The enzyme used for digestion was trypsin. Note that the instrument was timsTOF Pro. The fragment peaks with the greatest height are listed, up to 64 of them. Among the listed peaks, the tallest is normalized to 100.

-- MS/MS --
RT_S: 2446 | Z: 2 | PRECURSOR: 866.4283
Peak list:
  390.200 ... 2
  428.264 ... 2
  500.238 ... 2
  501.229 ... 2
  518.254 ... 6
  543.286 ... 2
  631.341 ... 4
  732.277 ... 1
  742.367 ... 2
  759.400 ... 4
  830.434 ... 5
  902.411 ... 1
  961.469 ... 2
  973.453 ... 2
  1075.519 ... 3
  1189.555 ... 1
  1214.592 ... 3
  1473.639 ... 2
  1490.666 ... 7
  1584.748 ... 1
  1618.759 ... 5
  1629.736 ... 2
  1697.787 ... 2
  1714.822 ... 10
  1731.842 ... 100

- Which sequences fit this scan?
  LKWDNNMAQIQQDK
Conf.: 99%
Alternative assignments: nothing close

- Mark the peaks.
  y3 390.200, b3 428.264, y4-H2O 500.238, y4-NH3 501.229, y4 518.254, b4 543.286, y5 631.341, y6-NH3 742.367, y6 759.400, y7 830.434, b7 902.411, y8 961.469, b8 973.453, y9 1075.519, y10 1189.555, b10 1214.592, y12-NH3 1473.639, y12 1490.666, y13 1618.759, precursor 1731.842

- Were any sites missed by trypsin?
  Number missed: 1, directly after K2.

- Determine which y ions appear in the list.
  y3, y4, y5, y6, y7, y8, y9, y10, y12 and y13.

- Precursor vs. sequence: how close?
  Calculated m/z 866.4278 implies an error of +0.6 ppm.

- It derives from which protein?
  Major histocompatibility complex class I-related gene protein isoform X1 (LOC106588402, A0A1S3PYN4, Salmo salar), residues 160 to 173 (shared; other genes: 9).